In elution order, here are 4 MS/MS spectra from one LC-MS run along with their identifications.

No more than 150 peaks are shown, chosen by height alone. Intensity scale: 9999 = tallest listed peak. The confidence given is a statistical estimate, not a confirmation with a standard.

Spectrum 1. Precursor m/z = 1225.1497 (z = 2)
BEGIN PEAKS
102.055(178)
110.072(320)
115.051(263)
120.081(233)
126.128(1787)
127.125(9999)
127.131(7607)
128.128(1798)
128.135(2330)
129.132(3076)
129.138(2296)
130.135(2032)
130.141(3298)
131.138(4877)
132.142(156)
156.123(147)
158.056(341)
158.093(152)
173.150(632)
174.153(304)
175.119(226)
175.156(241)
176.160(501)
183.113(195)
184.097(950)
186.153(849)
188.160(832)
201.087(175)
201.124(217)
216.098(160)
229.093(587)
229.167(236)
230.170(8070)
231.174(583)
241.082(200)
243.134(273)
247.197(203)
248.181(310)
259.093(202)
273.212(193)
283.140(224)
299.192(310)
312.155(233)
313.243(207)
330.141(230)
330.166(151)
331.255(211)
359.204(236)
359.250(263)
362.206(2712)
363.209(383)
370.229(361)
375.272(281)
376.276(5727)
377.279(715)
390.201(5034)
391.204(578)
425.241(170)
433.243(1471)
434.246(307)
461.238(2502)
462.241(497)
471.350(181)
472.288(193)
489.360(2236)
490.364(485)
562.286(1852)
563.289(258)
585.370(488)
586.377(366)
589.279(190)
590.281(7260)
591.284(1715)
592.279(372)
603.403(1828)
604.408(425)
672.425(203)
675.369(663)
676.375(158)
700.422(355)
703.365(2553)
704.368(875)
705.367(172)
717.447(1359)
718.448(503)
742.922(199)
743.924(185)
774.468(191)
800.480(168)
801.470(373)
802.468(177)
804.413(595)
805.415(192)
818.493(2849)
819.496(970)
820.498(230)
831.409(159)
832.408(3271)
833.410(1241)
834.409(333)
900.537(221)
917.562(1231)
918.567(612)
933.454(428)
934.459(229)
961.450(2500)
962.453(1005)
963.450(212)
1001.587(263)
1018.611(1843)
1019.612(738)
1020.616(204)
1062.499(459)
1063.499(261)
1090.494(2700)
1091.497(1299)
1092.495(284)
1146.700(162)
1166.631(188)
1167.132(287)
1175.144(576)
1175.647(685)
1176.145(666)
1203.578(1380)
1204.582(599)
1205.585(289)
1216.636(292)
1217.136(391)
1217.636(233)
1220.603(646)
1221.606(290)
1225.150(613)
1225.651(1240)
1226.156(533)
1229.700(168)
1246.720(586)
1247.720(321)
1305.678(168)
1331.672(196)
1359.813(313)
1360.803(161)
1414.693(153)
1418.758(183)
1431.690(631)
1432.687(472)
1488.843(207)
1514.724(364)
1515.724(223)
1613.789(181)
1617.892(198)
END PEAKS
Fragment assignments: 376.276 y1, 489.360 y2, 603.403 y3, 717.447 y4, 818.493 y5, 917.562 y6, 1018.611 y7, 1246.720 y8, 1359.813 y9, 1488.843 y10, 1617.892 y11, 390.201 b1, 461.238 b2, 590.281 b3, 703.365 b4, 832.408 b5, 961.450 b6, 1090.494 b7, 1203.578 b8, 1431.690 b9, 359.250 y1-NH3, 471.350 y2-H2O, 700.422 y4-NH3, 800.480 y5-H2O, 801.470 y5-NH3, 900.537 y6-NH3, 1001.587 y7-NH3, 1229.700 y8-NH3, 1514.724 b10-H2O, 1613.789 b11-H2O, 362.206 a1, 433.243 a2, 562.286 a3, 675.369 a4, 804.413 a5, 933.454 a6, 1062.499 a7, 1216.636 precursor-NH3++, 1225.150 precursor++, 183.113 internal TV-H2O, 201.087 internal AE, 201.124 internal TV, 216.098 internal TN, 229.093 internal NN, 241.082 internal EE-H2O, 243.134 internal EL, 259.093 internal EE, 312.155 internal K[Succinyl]T-H2O, 330.141 internal TNN, 330.166 internal K[Succinyl]T, 102.055 E immonium, 230.170 whole tag, 126.128 reporter ion, 127.125 reporter ion, 127.131 reporter ion, 128.128 reporter ion, 128.135 reporter ion, 129.132 reporter ion, 129.138 reporter ion, 130.135 reporter ion, 130.141 reporter ion, 131.138 reporter ion, 132.142 reporter ion iso1, 231.174 whole tag iso1, 363.209 a1 iso1, 377.279 y1 iso1, 391.204 b1 iso1, 434.246 a2 iso1, 462.241 b2 iso1, 490.364 y2 iso1, 563.289 a3 iso1, 591.284 b3 iso1, 604.408 y3 iso1, 676.375 a4 iso1, 704.368 b4 iso1, 705.367 b4 iso2, 718.448 y4 iso1, 802.468 y5-NH3 iso1, 805.415 a5 iso1, 819.496 y5 iso1, 820.498 y5 iso2, 833.410 b5 iso1, 834.409 b5 iso2, 918.567 y6 iso1, 934.459 a6 iso1, 962.453 b6 iso1, 963.450 b6 iso2, 1019.612 y7 iso1, 1020.616 y7 iso2, 1063.499 a7 iso1, 1091.497 b7 iso1, 1092.495 b7 iso2, 1204.582 b8 iso1, 1205.585 b8 iso2, 1217.136 precursor-NH3++ iso1, 1217.636 precursor-NH3++ iso2, 1225.651 precursor++ iso1, 1226.156 precursor++ iso2, 1247.720 y8 iso1, 1432.687 b9 iso1, 1515.724 b10-H2O iso1
Candidate sequences:
  [TMT6plex]-C[Carbamidomethyl]AELEEELK[Succinyl]TVTNNLK[TMT6plex], probable
Matched intensity: 89%
Protein match: Tropomyosin alpha-1 chain (Tpm1, P58771)

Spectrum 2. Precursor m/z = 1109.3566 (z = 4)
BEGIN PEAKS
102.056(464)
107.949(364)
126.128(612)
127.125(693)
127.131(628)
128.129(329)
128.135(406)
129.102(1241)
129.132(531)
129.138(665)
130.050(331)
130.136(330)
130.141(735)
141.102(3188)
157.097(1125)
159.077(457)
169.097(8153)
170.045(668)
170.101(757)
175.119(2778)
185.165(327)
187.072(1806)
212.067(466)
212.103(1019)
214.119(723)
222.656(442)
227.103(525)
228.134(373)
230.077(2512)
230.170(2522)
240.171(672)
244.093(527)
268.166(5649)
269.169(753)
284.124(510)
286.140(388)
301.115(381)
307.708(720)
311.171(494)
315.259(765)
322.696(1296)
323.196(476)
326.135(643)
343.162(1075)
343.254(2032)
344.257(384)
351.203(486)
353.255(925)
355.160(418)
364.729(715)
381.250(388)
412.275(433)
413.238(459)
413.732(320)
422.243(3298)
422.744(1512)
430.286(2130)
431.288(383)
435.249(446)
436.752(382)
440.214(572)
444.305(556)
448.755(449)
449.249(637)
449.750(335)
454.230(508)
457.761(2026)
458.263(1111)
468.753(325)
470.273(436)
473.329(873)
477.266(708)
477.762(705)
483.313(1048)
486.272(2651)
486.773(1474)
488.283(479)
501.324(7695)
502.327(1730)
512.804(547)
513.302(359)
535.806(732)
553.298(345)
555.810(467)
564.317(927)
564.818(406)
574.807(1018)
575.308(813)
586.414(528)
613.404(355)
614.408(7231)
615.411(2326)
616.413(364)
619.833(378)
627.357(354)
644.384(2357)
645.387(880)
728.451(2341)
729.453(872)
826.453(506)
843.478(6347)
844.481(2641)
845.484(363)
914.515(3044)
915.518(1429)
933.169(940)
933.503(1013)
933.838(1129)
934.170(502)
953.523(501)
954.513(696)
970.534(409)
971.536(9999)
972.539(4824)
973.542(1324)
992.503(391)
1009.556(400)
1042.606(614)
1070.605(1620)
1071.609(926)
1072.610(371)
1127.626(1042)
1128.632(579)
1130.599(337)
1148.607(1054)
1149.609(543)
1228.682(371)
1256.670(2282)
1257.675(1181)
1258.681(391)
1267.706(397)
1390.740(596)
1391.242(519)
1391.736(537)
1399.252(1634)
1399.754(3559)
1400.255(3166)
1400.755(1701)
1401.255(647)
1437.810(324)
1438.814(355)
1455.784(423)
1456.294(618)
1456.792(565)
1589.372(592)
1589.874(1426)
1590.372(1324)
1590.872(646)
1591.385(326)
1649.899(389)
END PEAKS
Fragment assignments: 175.119 y1, 444.305 y3, 222.656 y3++, 644.384 y5, 322.696 y5++, 436.752 y7++, 1148.607 y9, 574.807 y9++, 454.230 y11+++, 1399.252 y22++, 933.169 y22+++, 1455.784 y23++, 1589.372 y26++, 343.254 b1, 430.286 b2, 501.324 b3, 614.408 b4, 728.451 b5, 843.478 b6, 914.515 b7, 971.536 b8, 1070.605 b9, 1127.626 b10, 1256.670 b11, 627.357 y5-NH3, 1130.599 y9-H2O, 1390.740 y22-NH3++, 412.275 b2-H2O, 483.313 b3-H2O, 826.453 b6-NH3, 953.523 b8-H2O, 954.513 b8-NH3, 315.259 a1, 473.329 a3, 586.414 a4, 1042.606 a9, 1228.682 a11, 129.102 internal GV-CO, 141.102 internal PA-CO, 157.097 internal GV, 159.077 internal SA, 169.097 internal PA, 187.072 internal DA, 212.103 internal PN, 214.119 internal NV, 227.103 internal EP, 228.134 internal IN, 230.077 internal ND, 244.093 internal DAG, 268.166 internal PAV, 284.124 internal GEP, 286.140 internal VGE, 301.115 internal NDA, 311.171 internal PNV, 343.162 internal IND, 355.160 internal GEPA, 381.250 internal PAVI, 440.214 internal PNVE, 470.273 internal AELR, 553.298 internal PNVEI, 102.056 E immonium, 230.170 whole tag, 126.128 reporter ion, 127.125 reporter ion, 127.131 reporter ion, 128.129 reporter ion, 128.135 reporter ion, 129.132 reporter ion, 129.138 reporter ion, 130.136 reporter ion, 130.141 reporter ion, 170.101 internal PA iso1, 269.169 internal PAV iso1, 323.196 y5++ iso1, 344.257 b1 iso1, 431.288 b2 iso1, 502.327 b3 iso1, 575.308 y9++ iso1, 615.411 b4 iso1, 616.413 b4 iso2, 645.387 y5 iso1, 729.453 b5 iso1, 844.481 b6 iso1, 845.484 b6 iso2, 915.518 b7 iso1, 933.503 y22+++ iso1, 933.838 y22+++ iso2, 934.170 y22+++ iso3, 972.539 b8 iso1, 973.542 b8 iso2, 1071.609 b9 iso1, 1072.610 b9 iso2, 1128.632 b10 iso1, 1149.609 y9 iso1, 1257.675 b11 iso1, 1258.681 b11 iso2, 1391.242 y22-NH3++ iso1, 1391.736 y22-NH3++ iso2, 1399.754 y22++ iso1, 1400.255 y22++ iso2, 1400.755 y22++ iso3, 1456.294 y23++ iso1, 1456.792 y23++ iso2, 1589.874 y26++ iso1, 1590.372 y26++ iso2, 1590.872 y26++ iso3
Candidate sequences:
  [TMT6plex]-ISAINDAGVGEPAVIPNVEIVEK[TMT6plex]EVAPDFELDAELRR picked at isotope +1, confident
Matched intensity: 83%
Protein match: Titin (Ttn, A2ASS6)

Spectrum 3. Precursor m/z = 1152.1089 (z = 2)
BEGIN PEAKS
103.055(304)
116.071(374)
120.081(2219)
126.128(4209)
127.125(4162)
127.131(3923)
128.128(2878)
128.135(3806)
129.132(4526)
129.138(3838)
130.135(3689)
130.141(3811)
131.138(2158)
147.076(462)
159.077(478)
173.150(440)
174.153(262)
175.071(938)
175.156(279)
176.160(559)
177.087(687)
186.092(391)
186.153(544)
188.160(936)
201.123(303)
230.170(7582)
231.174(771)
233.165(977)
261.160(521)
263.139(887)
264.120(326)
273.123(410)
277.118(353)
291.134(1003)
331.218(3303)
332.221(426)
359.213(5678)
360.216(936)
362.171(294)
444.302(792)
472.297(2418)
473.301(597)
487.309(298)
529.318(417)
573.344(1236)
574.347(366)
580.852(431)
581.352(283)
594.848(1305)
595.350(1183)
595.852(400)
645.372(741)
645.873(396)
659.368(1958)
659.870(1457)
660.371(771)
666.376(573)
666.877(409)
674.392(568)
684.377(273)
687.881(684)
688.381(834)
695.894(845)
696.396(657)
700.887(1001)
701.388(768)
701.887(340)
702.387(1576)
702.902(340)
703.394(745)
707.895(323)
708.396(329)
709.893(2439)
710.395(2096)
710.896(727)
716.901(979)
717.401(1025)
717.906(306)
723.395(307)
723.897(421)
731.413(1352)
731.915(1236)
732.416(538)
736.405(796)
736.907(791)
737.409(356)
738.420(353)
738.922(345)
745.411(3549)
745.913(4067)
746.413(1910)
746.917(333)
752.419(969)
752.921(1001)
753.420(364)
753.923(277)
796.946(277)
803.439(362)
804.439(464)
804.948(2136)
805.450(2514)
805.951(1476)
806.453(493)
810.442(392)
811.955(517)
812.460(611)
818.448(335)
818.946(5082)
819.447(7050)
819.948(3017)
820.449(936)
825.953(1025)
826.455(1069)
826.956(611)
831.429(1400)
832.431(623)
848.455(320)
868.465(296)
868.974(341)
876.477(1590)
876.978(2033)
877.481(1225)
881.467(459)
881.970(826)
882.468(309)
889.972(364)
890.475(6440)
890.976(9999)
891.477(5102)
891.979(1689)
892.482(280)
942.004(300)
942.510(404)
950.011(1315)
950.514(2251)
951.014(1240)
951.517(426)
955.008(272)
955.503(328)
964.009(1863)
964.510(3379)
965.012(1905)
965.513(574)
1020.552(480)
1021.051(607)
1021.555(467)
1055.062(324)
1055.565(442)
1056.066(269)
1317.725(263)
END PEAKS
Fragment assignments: 177.087 y2, 264.120 y3, 359.213 b1, 472.297 b2, 573.344 b3, 702.387 b4, 831.429 b5, 1317.725 b7, 709.893 b8++, 745.411 b9++, 818.946 b10++, 890.475 b11++, 964.009 b12++, 1020.552 b13++, 159.077 y2-H2O, 684.377 b4-H2O, 700.887 b8-H2O++, 736.405 b9-H2O++, 881.467 b11-H2O++, 955.008 b12-H2O++, 1055.062 b14-H2O++, 331.218 a1, 444.302 a2, 674.392 a4, 803.439 a5, 362.171 internal AFE[Methyl], 717.401 internal TEEK[TMT6plex], 120.081 F immonium, 230.170 whole tag, 126.128 reporter ion, 127.125 reporter ion, 127.131 reporter ion, 128.128 reporter ion, 128.135 reporter ion, 129.132 reporter ion, 129.138 reporter ion, 130.135 reporter ion, 130.141 reporter ion, 131.138 reporter ion, 231.174 whole tag iso1, 332.221 a1 iso1, 360.216 b1 iso1, 473.301 b2 iso1, 574.347 b3 iso1, 701.388 b8-H2O++ iso1, 701.887 b8-H2O++ iso2, 703.394 b4 iso1, 710.395 b8++ iso1, 710.896 b8++ iso2, 736.907 b9-H2O++ iso1, 737.409 b9-H2O++ iso2, 745.913 b9++ iso1, 746.413 b9++ iso2, 746.917 b9++ iso3, 819.447 b10++ iso1, 819.948 b10++ iso2, 820.449 b10++ iso3, 832.431 b5 iso1, 881.970 b11-H2O++ iso1, 882.468 b11-H2O++ iso2, 890.976 b11++ iso1, 891.477 b11++ iso2, 891.979 b11++ iso3, 955.503 b12-H2O++ iso1, 964.510 b12++ iso1, 965.012 b12++ iso2, 965.513 b12++ iso3, 1021.051 b13++ iso1, 1021.555 b13++ iso2, 1055.565 b14-H2O++ iso1, 1056.066 b14-H2O++ iso2
Candidate sequences:
  [TMT6plex]-ELTEEK[TMT6plex]ETAFE[Methyl]FLSSA, probable
Matched intensity: 71%
Protein match: Malate dehydrogenase, cytoplasmic (Mdh1, P14152)

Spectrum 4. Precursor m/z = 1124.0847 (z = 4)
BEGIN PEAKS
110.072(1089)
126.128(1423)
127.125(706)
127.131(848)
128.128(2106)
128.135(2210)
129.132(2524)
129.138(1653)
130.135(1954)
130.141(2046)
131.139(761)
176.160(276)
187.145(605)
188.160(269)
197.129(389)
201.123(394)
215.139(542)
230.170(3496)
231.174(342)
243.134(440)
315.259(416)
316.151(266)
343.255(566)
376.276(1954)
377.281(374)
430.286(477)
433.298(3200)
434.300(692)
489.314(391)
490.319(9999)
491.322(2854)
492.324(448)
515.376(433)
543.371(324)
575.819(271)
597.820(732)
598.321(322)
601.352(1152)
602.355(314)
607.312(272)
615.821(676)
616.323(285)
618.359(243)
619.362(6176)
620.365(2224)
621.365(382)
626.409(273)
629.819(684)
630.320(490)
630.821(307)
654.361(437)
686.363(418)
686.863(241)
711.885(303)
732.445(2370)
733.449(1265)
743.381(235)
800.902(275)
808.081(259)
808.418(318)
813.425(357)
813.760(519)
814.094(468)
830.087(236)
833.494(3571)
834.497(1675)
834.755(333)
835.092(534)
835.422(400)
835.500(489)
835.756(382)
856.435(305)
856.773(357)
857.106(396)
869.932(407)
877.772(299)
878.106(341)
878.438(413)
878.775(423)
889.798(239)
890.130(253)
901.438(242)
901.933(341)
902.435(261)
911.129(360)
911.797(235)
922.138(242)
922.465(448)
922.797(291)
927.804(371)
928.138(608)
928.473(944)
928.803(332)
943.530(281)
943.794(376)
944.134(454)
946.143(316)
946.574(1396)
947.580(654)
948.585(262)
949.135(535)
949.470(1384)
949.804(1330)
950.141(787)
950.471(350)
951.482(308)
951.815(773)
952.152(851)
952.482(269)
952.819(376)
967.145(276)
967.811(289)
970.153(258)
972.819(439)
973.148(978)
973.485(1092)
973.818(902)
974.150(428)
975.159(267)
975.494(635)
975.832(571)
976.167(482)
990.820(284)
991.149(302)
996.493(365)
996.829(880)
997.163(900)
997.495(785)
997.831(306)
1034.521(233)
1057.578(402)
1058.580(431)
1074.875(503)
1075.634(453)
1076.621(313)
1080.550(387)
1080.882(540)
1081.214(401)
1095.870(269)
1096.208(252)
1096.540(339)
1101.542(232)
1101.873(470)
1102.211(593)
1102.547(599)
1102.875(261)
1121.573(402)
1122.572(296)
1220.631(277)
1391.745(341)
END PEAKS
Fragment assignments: 376.276 y1, 433.298 y2, 490.319 y3, 619.362 y4, 732.445 y5, 833.494 y6, 946.574 y7, 343.255 b1, 430.286 b2, 543.371 b3, 1121.573 b8, 629.819 b9++, 686.363 b10++, 743.381 b11++, 901.438 b14++, 834.755 b18+++, 877.772 b19+++, 949.135 b21+++, 972.819 b22+++, 996.493 b23+++, 1101.542 b26+++, 601.352 y4-H2O, 626.409 b4-CH4SO, 943.530 b7-CH4SO, 1057.578 b8-CH4SO, 315.259 a1, 515.376 a3, 187.145 internal IT-CO, 197.129 internal IT-H2O, 201.123 internal SI, 215.139 internal IT, 243.134 internal LE, 316.151 internal LSD, 110.072 H immonium, 230.170 whole tag, 126.128 reporter ion, 127.125 reporter ion, 127.131 reporter ion, 128.128 reporter ion, 128.135 reporter ion, 129.132 reporter ion, 129.138 reporter ion, 130.135 reporter ion, 130.141 reporter ion, 131.139 reporter ion, 231.174 whole tag iso1, 377.281 y1 iso1, 434.300 y2 iso1, 491.322 y3 iso1, 492.324 y3 iso2, 602.355 y4-H2O iso1, 620.365 y4 iso1, 621.365 y4 iso2, 630.320 b9++ iso1, 630.821 b9++ iso2, 686.863 b10++ iso1, 733.449 y5 iso1, 834.497 y6 iso1, 835.092 b18+++ iso1, 835.422 b18+++ iso2, 835.756 b18+++ iso3, 878.106 b19+++ iso1, 878.438 b19+++ iso2, 878.775 b19+++ iso3, 901.933 b14++ iso1, 902.435 b14++ iso2, 947.580 y7 iso1, 948.585 y7 iso2, 949.470 b21+++ iso1, 949.804 b21+++ iso2, 950.141 b21+++ iso3, 973.148 b22+++ iso1, 973.485 b22+++ iso2, 973.818 b22+++ iso3, 996.829 b23+++ iso1, 997.163 b23+++ iso2, 997.495 b23+++ iso3, 1058.580 b8-CH4SO iso1, 1101.873 b26+++ iso1, 1102.211 b26+++ iso2, 1102.547 b26+++ iso3, 1122.572 b8 iso1
Candidate sequences:
  [TMT6plex]-LSIM[Oxidation]TSENHLNNSDK[TMT6plex]EVDEVDAALSDLEITLEGGK[TMT6plex] picked at isotope +3, probable
Matched intensity: 77%
Protein match: Fermitin family homolog 2 (Fermt2, Q8CIB5)

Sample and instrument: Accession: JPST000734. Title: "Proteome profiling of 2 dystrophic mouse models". Sample organism: Mus musculus. Conditions of this sample: strain: C57BL/6 background; material: tibialis anterior muscle; health: mixed: healthy and Duchenne muscular dystrophy models; multiplexed genotypes: wild type, mdx, mdx52 (3 mice each); fraction: IEF fraction 21. The protein sample was treated with trypsin for digestion. The instrument was Q Exactive, and the fragmentation method was HCD.